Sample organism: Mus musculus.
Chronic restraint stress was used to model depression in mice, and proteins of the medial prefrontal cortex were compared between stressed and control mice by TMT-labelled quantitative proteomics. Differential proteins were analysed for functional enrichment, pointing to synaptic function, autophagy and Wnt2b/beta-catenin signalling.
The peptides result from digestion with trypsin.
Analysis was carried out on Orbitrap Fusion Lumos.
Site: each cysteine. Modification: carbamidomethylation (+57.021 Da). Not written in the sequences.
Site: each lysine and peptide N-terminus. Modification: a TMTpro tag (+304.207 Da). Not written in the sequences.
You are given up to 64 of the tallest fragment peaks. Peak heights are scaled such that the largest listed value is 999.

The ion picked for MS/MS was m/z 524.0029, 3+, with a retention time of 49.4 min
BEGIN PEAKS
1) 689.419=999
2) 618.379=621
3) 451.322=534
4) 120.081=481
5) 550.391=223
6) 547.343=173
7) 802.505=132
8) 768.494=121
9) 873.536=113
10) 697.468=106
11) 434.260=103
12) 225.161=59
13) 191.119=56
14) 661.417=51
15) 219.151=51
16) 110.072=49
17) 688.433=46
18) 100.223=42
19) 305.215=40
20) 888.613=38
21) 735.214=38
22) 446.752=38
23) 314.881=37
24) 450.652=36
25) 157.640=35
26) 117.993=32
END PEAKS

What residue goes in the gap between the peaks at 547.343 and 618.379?
The residue matching the gap of 71.036 is alanine (A), residue mass 71.037.

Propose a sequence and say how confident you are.
1) ELAAIAFVK (prob. 99%)

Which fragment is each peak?
120.081 = immonium F, 305.215 = whole tag, 434.260 = b1, 451.322 = y1, 547.343 = b2, 550.391 = y2, 618.379 = b3, 689.419 = b4, 697.468 = y3, 768.494 = y4, 802.505 = b5, 873.536 = b6

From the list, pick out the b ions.
b1, b2, b3, b4, b5 and b6.